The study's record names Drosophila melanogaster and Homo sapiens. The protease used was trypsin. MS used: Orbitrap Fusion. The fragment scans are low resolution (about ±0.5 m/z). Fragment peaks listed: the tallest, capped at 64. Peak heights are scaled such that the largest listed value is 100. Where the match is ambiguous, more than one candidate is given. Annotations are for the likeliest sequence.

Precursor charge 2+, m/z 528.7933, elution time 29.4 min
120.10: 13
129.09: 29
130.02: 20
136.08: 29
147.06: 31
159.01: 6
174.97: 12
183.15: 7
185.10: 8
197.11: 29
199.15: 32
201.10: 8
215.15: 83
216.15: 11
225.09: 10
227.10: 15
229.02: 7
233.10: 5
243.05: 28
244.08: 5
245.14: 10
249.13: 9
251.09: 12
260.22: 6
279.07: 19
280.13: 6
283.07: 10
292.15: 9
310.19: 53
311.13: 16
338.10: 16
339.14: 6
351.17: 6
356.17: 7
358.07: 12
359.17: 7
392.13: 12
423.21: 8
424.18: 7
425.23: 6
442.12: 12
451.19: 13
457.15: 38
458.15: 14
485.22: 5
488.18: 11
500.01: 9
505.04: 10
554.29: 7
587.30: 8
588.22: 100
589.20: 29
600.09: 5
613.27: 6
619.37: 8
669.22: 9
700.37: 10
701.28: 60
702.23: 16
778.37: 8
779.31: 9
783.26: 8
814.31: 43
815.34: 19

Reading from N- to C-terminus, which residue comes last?
Lysine (K)

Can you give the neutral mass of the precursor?
First m/z − 1.00728, then × 2: 1055.572 Da.

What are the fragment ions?
147.06: y1 | 310.19: y2 | 457.15: y3 | 588.22: y4 | 701.28: y5 | 351.17: y5++ | 814.31: y6 | 243.05: b2 | 356.17: b3 | 129.09: y1-H2O | 292.15: y2-H2O | 225.09: b2-H2O | 338.10: b3-H2O | 451.19: b4-H2O | 215.15: a2 | 120.10: imm(F) | 136.08: imm(Y) | 458.15: y3 M+1 | 589.20: y4 M+1 | 702.23: y5 M+1 | 815.34: y6 M+1

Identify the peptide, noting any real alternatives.
1) ELLIMFYK (high)

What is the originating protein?
Protein argonaute-1 (AGO1, Q32KD4, Drosophila melanogaster), residues 772 to 779.